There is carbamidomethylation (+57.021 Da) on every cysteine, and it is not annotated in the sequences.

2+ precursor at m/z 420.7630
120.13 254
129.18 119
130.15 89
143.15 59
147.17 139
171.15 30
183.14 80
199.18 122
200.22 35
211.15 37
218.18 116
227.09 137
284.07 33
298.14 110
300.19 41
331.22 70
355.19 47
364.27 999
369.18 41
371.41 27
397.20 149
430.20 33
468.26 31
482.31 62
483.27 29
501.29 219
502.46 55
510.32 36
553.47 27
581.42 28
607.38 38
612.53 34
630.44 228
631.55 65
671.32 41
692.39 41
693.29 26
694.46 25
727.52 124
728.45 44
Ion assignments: 129.18: y1-H2O, 147.17: y1, 183.14: a2, 211.15: b2, 218.18: y2, 331.22: y3, 364.27: y7²⁺, 482.31: a5, 501.29: y5, 502.46: y5 M+1, 510.32: b5, 630.44: y6, 631.55: y6 M+1, 694.46: b7, 727.52: y7, 728.45: y7 M+1
Hits:
1. LPEAVIAK [99%]
PTMs: none
Calculated monoisotopic mass: 839.5117 Da
Precursor mass error: -0.2 ppm
Explained intensity: 62%
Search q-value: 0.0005
Measured neutral mass: 839.511 Da
Residues whose order the peaks leave open: A4-V5

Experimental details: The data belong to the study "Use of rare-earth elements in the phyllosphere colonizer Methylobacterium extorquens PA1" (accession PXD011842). Species sampled: Methylorubrum extorquens PA1. enzyme=trypsin. Spectra were acquired by HCD fragmentation; the instrument was Orbitrap Fusion. Fragment masses are of low resolution, good to about 0.5 m/z.